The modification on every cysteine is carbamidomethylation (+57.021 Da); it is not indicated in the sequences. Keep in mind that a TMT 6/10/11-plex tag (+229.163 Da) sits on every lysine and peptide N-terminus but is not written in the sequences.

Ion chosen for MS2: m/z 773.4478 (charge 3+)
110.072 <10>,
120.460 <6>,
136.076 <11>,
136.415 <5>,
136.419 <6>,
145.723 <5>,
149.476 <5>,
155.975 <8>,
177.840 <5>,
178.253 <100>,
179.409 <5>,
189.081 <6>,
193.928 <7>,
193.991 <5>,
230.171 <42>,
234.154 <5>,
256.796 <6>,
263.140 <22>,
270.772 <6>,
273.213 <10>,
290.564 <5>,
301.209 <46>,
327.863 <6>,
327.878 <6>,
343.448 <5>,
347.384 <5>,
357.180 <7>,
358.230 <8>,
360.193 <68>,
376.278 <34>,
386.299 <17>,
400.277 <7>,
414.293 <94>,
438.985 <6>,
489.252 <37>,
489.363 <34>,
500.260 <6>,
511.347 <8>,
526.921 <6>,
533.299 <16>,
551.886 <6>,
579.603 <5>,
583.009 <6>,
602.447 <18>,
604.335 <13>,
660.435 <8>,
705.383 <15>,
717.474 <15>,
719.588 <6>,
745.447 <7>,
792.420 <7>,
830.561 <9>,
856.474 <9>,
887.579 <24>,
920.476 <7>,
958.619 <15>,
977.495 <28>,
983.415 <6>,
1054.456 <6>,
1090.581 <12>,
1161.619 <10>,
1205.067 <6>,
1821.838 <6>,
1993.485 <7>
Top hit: GM(+15.99)VATSQGLAAQAGLDILK
Probability: 0.99
Could also be: none
Error: +5.8 ppm; Bond coverage: 15 of 18; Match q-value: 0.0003; Organism: Desulfitobacterium hafniense
Peaks accounted for:
230.171,intact tag
357.180,int(AGLD)
376.278,y1
489.363,y2
533.299,b3
602.447,y3
604.335,b4
705.383,b5
717.474,y4
792.420,b6
830.561,y5
856.474,b7-CH4SO
887.579,y6
920.476,b7
958.619,y7
977.495,b8
1090.581,b9
1161.619,b10

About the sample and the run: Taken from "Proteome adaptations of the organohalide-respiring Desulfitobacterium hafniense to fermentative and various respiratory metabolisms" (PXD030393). Sample: Desulfitobacterium hafniense DCB-2. Recorded for this sample: strain: DCB-2; material: cells; extract: OFF-Gel peptide fraction; fraction: 05. The digestion used trypsin. Spectra were recorded on Orbitrap Fusion Lumos using HCD fragmentation.